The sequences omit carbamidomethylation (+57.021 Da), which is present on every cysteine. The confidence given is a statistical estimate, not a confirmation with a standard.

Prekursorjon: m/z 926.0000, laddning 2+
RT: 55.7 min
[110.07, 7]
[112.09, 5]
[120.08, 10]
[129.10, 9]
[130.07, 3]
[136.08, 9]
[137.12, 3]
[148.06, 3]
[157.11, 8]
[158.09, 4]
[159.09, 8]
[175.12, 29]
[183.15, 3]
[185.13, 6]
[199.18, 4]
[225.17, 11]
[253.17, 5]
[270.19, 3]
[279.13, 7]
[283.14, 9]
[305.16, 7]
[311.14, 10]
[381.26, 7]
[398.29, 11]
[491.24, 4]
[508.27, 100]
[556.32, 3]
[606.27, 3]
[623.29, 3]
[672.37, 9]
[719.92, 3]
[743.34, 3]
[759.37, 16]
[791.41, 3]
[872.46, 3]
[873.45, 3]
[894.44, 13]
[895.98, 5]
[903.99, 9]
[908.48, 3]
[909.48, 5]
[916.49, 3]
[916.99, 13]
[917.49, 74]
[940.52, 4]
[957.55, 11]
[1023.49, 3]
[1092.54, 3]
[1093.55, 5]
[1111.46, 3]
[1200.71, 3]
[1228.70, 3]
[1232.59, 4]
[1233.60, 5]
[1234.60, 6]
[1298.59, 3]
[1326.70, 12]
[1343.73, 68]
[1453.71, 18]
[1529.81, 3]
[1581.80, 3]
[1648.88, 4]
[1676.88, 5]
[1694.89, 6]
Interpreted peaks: 112.09 is immonium R-17; 120.08 is immonium F; 136.08 is immonium Y; 157.11 is y_1-18; 158.09 is y_1-17; 159.09 is immonium W; 175.12 is y_1; 253.17 is b_2-17; 270.19 is b_2; 305.16 is y_2-17; 381.26 is b_3-17; 398.29 is b_3; 491.24 is y_3-17; 508.27 is y_3; 556.32 is b_10-18^2; 606.27 is y_4-17; 623.29 is y_4; 672.37 is b_12^2; 791.41 is y_13^2; 894.44 is y_7; 916.99 is precursor-18^2; 917.49 is precursor-17^2; 940.52 is b_8-17; 957.55 is b_8; 1023.49 is y_8; 1200.71 is a_11; 1228.70 is b_11; 1326.70 is b_12-17; 1343.73 is b_12; 1453.71 is y_12; 1529.81 is b_13; 1581.80 is y_13; 1648.88 is a_14; 1676.88 is b_14; 1694.89 is y_14
Candidate peptides:
- RLKPGYLEATVDWFR 99%
Mods: none; Calculated monoisotopic mass: 1849.9839 Da; Precursor mass error: +0.8 ppm; Matched intensity: 75%; Cleavages seen: 9 of 14; From protein: Inorganic pyrophosphatase (PPA1, Q15181); Residues: 177-191; Organism: Homo sapiens; Order not fixed by the main ion series: P4-L7, A9-V11

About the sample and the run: The biological material was derived from Homo sapiens. Protease: trypsin. The peptide ions were fragmented by HCD.